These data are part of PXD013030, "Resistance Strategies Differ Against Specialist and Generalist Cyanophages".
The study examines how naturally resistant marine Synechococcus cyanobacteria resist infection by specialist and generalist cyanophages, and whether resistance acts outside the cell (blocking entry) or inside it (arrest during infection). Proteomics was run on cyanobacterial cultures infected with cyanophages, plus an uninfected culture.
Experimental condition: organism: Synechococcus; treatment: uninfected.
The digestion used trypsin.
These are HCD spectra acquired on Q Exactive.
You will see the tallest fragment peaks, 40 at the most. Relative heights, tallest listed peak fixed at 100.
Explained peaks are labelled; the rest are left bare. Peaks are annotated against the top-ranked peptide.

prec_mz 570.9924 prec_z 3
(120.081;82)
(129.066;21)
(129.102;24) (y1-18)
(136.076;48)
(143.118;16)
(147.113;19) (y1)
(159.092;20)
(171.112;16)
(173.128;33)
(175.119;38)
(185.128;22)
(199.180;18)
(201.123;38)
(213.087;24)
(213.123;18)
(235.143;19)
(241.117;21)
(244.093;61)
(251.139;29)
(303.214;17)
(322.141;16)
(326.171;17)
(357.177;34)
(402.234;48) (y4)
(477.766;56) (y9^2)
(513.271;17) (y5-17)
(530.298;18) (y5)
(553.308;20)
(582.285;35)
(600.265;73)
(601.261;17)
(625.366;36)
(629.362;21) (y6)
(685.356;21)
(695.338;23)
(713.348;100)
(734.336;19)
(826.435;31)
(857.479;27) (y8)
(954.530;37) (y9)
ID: ATLSSLLAPDLVQPGTK
How sure: good, 90%
Theoretical neutral mass: 1709.9564 Da
Explained intensity: 21%
Neutral mass: 1709.955 Da